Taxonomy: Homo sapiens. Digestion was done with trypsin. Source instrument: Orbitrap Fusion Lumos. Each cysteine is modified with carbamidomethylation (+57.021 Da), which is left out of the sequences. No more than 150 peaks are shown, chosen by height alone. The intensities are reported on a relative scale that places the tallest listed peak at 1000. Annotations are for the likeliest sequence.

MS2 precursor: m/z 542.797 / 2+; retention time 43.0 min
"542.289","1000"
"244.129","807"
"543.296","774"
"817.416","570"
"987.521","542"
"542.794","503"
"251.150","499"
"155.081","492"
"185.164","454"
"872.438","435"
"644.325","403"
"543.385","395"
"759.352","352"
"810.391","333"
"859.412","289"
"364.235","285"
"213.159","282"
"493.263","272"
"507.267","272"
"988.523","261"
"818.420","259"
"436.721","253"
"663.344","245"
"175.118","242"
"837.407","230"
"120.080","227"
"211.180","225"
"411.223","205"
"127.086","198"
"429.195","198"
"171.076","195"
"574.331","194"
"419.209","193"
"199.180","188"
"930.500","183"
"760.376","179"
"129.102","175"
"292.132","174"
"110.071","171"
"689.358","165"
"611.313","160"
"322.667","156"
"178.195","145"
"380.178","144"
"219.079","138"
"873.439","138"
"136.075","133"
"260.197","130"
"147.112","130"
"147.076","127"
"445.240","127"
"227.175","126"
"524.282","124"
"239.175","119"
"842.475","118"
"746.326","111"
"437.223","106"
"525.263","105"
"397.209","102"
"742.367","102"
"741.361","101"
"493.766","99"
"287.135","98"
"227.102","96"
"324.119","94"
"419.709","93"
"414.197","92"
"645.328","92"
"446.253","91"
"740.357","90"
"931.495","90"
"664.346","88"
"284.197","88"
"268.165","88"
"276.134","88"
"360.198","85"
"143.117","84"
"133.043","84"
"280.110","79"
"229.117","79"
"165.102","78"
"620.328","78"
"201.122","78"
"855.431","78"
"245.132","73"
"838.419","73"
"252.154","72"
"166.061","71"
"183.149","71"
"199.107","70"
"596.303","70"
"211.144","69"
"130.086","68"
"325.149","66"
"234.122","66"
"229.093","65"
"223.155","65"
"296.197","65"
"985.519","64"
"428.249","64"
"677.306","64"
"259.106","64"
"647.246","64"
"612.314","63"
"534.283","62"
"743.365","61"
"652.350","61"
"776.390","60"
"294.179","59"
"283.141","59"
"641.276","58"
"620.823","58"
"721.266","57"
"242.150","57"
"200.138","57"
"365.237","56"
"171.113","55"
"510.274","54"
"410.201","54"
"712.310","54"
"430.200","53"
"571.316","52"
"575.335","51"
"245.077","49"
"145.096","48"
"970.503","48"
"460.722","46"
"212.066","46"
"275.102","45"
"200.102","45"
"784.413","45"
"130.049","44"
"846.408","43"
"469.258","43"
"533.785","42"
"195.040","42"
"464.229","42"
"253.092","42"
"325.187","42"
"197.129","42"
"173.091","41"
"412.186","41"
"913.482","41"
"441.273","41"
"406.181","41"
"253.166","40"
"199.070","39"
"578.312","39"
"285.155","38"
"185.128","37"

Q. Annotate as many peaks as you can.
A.
y1 +R: 175.118
y3 +AN: 360.198
y4 +F: 507.267
y5 +H: 644.325
y5²⁺: 322.667
y6 +D: 759.352
y6²⁺: 380.178
y7 +L: 872.438
y7²⁺: 436.721
y8 +L: 985.519
y8²⁺: 493.263
b2 +VL: 213.159
b4 +LD: 441.273
a2: 185.164
prec-NH3²⁺: 534.283
prec²⁺: 542.794
imm. H: 110.071
imm. F: 120.080
y7²⁺ M+1: 437.223
y8²⁺ M+1: 493.766
y5 M+1: 645.328
y7 M+1: 873.439

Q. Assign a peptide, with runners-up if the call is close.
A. VLLDHFANR, 99%

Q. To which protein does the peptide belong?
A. Neurogenic locus notch homolog protein 1 (NOTCH1, P46531), residues 2079 to 2087.

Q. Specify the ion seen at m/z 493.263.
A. m/z 493.263 = y8²⁺; the last 8 residues (LLDHFANR), charge 2+.

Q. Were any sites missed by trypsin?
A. No, none.

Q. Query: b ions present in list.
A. b2 and b4.